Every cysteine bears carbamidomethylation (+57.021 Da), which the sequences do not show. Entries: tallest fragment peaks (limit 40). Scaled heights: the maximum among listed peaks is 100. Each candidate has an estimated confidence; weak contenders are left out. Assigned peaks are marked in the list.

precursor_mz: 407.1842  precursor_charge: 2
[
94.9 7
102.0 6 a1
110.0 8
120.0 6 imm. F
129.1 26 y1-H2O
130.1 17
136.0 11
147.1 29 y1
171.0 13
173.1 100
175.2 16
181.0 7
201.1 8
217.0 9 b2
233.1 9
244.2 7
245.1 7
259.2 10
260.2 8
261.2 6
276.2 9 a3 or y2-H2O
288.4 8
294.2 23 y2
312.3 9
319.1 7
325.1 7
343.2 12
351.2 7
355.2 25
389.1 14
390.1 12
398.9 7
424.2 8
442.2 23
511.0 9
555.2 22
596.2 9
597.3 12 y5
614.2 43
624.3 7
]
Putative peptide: ESSTDFK
Confidence in the match: probable
Elemental formula: C34H52N8O15 | Matched intensity: 21% | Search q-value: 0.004 | Protein match: Sulfate transporter (SLC26A2, P50443) | Position in protein: 34-40 | Protein's organism: Homo sapiens | Observed mass: 812.354 Da | Order taken from the database: E1-S2, S3-D5

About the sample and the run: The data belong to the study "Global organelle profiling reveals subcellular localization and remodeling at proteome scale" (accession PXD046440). The study's record names Homo sapiens and Human coronavirus OC43. The sample: strain: HEK293; material: cells. Digestion of the proteins employed trypsin. The mass spectrometer used was Orbitrap Fusion Lumos, with HCD as the fragmentation method. Fragment tolerance: 0.5 m/z.